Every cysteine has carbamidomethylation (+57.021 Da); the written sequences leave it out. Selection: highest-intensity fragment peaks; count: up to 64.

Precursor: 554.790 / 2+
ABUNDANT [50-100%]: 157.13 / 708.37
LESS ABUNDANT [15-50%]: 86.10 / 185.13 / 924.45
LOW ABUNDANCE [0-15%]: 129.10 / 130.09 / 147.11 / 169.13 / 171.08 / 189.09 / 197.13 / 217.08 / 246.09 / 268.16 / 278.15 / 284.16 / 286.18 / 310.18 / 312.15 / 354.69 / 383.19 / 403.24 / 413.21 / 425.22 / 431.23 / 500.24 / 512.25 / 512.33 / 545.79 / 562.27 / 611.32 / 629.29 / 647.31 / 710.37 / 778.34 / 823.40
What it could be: {"AITDPVSFMK": "99%"}
Intensity explained: 94% | Bonds covered: 8 of 9 | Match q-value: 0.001 | Organism: Nezara viridula
Annotation:
m/z 147.11: y1
m/z 278.15: y2
m/z 425.22: y3
m/z 512.25: y4
m/z 611.32: y5
m/z 708.37: y6
m/z 354.69: y6(2+)
m/z 823.40: y7
m/z 924.45: y8
m/z 185.13: b2
m/z 286.18: b3
m/z 129.10: y1-18
m/z 130.09: y1-17
m/z 268.16: b3-18
m/z 383.19: b4-18
m/z 157.13: a2
m/z 545.79: parent-18(2+)
m/z 169.13: PV-28 internal
m/z 189.09: TD-28 internal
m/z 197.13: PV internal
m/z 217.08: TD internal
m/z 284.16: PVS internal
m/z 312.15: DPV internal
m/z 431.23: PVSF internal
m/z 562.27: PVSFM internal
m/z 86.10: immonium L/I

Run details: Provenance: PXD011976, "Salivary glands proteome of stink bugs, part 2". Derived from Nezara viridula. The sample: material: salivary glands; sex and stage: mature female; extract: soluble protein extract, trypsin digest. Protease for the digest: trypsin. These spectra were measured on Q Exactive Plus.